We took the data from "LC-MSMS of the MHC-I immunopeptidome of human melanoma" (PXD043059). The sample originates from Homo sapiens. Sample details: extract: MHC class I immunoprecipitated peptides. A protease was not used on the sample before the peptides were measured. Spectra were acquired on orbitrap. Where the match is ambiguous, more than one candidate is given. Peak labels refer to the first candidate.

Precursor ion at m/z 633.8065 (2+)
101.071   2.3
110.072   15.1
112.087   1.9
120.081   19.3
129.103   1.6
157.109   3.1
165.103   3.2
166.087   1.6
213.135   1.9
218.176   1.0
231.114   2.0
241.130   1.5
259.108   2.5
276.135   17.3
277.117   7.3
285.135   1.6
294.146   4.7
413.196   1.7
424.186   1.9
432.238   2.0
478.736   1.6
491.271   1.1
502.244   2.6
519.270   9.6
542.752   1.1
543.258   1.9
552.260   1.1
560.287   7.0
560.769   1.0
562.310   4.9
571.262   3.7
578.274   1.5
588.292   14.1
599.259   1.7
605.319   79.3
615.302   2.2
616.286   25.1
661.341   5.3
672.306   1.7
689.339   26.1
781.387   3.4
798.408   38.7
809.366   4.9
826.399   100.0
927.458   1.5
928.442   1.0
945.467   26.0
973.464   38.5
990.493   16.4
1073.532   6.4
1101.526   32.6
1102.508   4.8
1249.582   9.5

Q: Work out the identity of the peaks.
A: 166.087 -> y1 +F; 294.146 -> y2 +Q; 578.274 -> y4 +HF; 432.238 -> b3 +RQF; 689.339 -> b5 +QE; 826.399 -> b6 +H; 973.464 -> b7 +F; 1101.526 -> b8 +Q; 276.135 -> y2-H2O; 277.117 -> y2-NH3; 424.186 -> y3-NH3; 672.306 -> b5-NH3; 809.366 -> b6-NH3; 542.752 -> b8-NH3++; 661.341 -> a5; 798.408 -> a6; 945.467 -> a7; 1073.532 -> a8; 285.135 -> int. HF; 413.196 -> int. HFQ; 101.071 -> Q immonium; 110.072 -> H immonium; 112.087 -> R-NH3 immonium; 120.081 -> F immonium

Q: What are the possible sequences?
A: RQFQEHFQF, probability 0.99

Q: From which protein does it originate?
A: Zinc finger CCCH domain-containing protein 7B (ZC3H7B, Q9UGR2), residues 606 to 614.

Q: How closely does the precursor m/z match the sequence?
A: The theoretical value, m/z 633.8044, yields a relative error of +3.4 ppm.

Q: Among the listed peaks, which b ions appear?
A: b3, b5, b6, b7 and b8.